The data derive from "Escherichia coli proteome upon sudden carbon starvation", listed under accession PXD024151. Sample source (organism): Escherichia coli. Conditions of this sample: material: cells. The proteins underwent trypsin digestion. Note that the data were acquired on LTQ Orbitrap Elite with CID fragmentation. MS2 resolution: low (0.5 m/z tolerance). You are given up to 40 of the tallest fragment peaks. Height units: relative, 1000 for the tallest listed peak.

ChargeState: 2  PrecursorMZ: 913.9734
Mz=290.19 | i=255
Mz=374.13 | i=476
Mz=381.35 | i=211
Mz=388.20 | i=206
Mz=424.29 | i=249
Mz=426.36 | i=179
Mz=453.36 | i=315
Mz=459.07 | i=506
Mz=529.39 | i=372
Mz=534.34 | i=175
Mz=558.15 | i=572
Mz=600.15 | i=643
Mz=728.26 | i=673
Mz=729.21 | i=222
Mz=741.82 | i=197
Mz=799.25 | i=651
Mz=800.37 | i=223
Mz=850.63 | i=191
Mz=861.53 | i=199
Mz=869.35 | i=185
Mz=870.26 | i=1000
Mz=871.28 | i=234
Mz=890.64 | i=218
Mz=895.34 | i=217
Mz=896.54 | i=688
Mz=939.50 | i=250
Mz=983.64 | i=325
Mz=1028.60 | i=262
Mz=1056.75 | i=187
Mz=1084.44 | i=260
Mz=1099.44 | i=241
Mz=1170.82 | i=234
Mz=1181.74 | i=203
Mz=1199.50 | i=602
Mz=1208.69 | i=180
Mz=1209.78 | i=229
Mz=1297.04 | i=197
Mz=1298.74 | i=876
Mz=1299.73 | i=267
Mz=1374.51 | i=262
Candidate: ASSGLIVDTLAAQFYDR
Chance of being right: 99%
Modifications: none
Molecular formula: C81H127N21O27
Theoretical neutral mass: 1825.9210 Da
Precursor error: +6.1 ppm
Intensity explained: 61%
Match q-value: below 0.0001
Protein: Probable ABC transporter periplasmic-binding protein SapA (sapA, Q47622)
Assigned peaks:
- 870.26: y(7)
- 1298.74: y(11)
- 728.26: y(5)
- 799.25: y(6)
- 600.15: y(4)
- 1199.50: y(10)
- 529.39: b(6)
- 983.64: y(8)
- 453.36: y(3)
- 1299.73: y(11) 13C
- 1028.60: b(11)
- 1374.51: b(14)
- 1084.44: y(9)
- 290.19: y(2)
- 939.50: b(10)-H2O
- 1099.44: b(12)
- 871.28: y(7) 13C
- 800.37: y(6) 13C
- 729.21: y(5) 13C
- 388.20: a(5)
- 869.35: y(16)-H2O++